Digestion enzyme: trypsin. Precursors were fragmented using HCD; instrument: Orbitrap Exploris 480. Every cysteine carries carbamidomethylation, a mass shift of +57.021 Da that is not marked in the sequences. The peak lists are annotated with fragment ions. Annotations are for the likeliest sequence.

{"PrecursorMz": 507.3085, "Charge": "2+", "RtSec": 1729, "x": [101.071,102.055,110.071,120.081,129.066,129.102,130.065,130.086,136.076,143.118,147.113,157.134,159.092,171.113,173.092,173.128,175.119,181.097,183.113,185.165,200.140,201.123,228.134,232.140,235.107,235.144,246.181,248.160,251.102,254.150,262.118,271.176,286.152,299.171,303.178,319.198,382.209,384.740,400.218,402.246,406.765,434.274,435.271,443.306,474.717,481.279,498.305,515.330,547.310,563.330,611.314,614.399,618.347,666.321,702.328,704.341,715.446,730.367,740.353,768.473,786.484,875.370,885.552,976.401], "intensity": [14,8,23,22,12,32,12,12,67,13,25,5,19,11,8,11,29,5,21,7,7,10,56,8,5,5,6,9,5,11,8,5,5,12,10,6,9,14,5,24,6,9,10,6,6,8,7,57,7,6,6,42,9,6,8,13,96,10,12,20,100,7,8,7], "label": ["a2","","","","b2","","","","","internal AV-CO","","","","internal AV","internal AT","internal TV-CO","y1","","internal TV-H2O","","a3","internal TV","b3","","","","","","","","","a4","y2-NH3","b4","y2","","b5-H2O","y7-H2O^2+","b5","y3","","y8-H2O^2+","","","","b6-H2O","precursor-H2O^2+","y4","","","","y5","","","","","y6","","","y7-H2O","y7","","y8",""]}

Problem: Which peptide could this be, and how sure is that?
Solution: GAVATVLVQR
Chance of being right: 0.99
Likely interfering peptide: IDRPEEYADIATK (3+), giving 147.113 = y1, 248.160 = y2, 319.198 = y3, 547.310 = y5, 611.314 = b5, 618.347 = y6, 740.353 = b6